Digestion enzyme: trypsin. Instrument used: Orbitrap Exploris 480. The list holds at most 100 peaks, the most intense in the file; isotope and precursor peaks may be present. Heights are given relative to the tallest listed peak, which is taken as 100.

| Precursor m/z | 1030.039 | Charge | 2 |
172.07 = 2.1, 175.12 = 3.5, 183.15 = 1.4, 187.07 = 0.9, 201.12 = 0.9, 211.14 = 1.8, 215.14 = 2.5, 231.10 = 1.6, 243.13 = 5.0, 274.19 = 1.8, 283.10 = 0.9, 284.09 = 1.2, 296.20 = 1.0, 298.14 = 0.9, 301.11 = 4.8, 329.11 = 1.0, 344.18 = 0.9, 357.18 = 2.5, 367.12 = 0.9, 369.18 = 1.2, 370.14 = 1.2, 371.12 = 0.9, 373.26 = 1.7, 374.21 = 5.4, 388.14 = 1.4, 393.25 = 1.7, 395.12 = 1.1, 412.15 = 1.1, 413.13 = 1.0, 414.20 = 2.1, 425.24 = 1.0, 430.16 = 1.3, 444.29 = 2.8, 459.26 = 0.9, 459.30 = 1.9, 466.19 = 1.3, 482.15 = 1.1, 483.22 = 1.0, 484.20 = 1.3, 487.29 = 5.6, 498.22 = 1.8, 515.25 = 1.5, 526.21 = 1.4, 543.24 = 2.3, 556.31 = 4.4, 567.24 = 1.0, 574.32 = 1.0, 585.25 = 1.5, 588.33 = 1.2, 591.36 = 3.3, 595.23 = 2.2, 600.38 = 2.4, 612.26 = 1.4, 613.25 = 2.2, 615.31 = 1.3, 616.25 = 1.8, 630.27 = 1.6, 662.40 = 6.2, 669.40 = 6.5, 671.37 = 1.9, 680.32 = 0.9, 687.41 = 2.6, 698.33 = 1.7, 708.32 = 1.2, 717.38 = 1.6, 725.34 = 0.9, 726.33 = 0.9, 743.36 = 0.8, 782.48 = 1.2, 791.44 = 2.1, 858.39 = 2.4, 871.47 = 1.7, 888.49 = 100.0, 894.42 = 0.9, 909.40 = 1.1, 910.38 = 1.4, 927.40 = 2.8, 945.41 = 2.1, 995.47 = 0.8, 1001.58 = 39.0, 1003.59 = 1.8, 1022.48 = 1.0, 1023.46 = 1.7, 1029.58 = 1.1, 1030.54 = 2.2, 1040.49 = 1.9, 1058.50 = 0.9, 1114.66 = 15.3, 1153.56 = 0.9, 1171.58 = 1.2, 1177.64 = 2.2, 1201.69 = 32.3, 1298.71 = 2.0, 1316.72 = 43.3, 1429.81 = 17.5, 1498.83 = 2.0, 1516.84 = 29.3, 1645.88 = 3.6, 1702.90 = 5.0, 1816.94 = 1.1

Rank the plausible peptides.
  LENGESLDSLLPEAFAVVR 99%

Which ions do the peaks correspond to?
- y1, 175.12
- y2, 274.19
- y3, 373.26
- y4, 444.29
- y5, 591.36
- y6, 662.40
- y7, 791.44
- y8, 888.49
- y9, 1001.58
- y10, 1114.66
- y11, 1201.69
- y12, 1316.72
- y13, 1429.81
- y14, 1516.84
- y15, 1645.88
- y16, 1702.90
- y17, 1816.94
- b2, 243.13
- b3, 357.18
- b4, 414.20
- b5, 543.24
- b6, 630.27
- b7, 743.36
- b8, 858.39
- b9, 945.41
- b10, 1058.50
- b11, 1171.58
- y8-17, 871.47
- y12-18, 1298.71
- y14-18, 1498.83
- b5-17, 526.21
- b6-18, 612.26
- b6-17, 613.25
- b7-18, 725.34
- b7-17, 726.33
- b9-18, 927.40
- b10-18, 1040.49
- b11-18, 1153.56
- a2, 215.14
- a5, 515.25
- internal-NG, 172.07
- internal-LP-28, 183.15
- internal-GE, 187.07
- internal-SL, 201.12
- internal-LP, 211.14
- internal-ENG-18, 283.10
- internal-PEA, 298.14
- internal-ENG, 301.11
- internal-NGES, 388.14
- internal-ENGE, 430.16
- internal-PEAFAV, 615.31